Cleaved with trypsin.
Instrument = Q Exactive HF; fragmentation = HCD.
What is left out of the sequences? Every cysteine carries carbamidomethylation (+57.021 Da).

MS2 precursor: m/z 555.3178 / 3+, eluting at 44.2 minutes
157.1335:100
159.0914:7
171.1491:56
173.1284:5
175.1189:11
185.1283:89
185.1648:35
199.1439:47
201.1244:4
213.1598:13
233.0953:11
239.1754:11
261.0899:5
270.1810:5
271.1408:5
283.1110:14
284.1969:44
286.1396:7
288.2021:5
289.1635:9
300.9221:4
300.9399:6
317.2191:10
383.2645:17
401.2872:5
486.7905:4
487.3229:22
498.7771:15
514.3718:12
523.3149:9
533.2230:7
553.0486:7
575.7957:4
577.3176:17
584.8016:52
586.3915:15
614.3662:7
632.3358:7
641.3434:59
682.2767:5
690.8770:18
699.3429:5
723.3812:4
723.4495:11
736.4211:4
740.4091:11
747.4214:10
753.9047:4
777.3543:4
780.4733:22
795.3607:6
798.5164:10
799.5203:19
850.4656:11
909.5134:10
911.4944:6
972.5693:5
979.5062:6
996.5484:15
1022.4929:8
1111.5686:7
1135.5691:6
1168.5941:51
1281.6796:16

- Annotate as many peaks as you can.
  317.22: y_3 +GIK; 487.32: y_5 +GL; 586.39: y_6 +V; 723.45: y_7 +H; 780.47: y_8 +G; 909.51: y_9 +E; 996.55: y_10 +S; 498.78: y_10++; 1111.57: y_11 +D; 1168.59: y_12 +G; 584.80: y_12++; 1281.68: y_13 +I; 641.34: y_13++; 690.88: y_14++ +V; 740.41: y_15++ +V; 185.13: b_2 +AI; 284.20: b_3 +V; 383.26: b_4 +V; 575.80: y_12-H2O++; 632.34: y_13-H2O++; 157.13: a_2; 171.15: internal-VV-CO; 185.16: internal-IV-CO; 199.14: internal-VV; 213.16: internal-IV; 270.18: internal-VIG; 286.14: internal-IGD

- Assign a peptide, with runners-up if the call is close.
  - AIVVIGDSEGHVGLGIK [high]